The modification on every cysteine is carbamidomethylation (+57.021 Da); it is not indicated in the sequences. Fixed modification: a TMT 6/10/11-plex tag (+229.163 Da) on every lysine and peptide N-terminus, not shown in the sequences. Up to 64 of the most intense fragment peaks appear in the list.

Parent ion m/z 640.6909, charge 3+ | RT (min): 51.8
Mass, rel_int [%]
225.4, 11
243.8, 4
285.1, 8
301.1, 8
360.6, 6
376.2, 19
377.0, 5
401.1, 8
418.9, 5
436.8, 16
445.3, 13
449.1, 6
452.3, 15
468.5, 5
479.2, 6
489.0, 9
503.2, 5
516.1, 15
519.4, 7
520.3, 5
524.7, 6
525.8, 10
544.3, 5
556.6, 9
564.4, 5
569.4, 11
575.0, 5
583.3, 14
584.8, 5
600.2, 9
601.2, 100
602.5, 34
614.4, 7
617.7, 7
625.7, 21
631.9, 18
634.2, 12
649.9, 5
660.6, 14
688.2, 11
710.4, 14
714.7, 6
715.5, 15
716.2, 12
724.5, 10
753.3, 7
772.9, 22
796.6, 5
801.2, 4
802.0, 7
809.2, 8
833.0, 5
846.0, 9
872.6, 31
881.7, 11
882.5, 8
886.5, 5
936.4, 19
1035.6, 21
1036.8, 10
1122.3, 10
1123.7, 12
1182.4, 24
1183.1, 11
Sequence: GQAMAIAYFHPQK
Conf.: confident, 99%
Alternative assignments: none close
Modified residues: only the fixed ones | Elemental formula: C83[13C]8H140N20[15N]2O21S | Calculated monoisotopic mass: 1919.0493 Da | Error: +0.8 ppm | Intensity explained: 41% | Bonds covered: 8 of 12 | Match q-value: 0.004 | Organism: Mus musculus | Order taken from the database: G1-Q2, A3-A5, P11-Q12
Ion assignments: {"y3++": 301.1, "y1": 376.2, "y1 13C": 377.0, "b6++": 401.1, "b7++": 436.8, "y6++": 524.7, "b4-NH3": 600.2, "y3": 601.2, "b10++": 660.6, "b5": 688.2, "y11++": 753.3, "b12++": 772.9, "b6": 801.2, "b7": 872.6, "b8": 1035.6, "b8 13C": 1036.8, "b9": 1182.4}

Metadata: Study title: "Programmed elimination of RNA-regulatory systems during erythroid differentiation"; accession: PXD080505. The study covers Homo sapiens and Mus musculus. The digestion used trypsin. The method of fragmentation was CID. Low-resolution MS/MS; allow 0.5 m/z on fragment masses.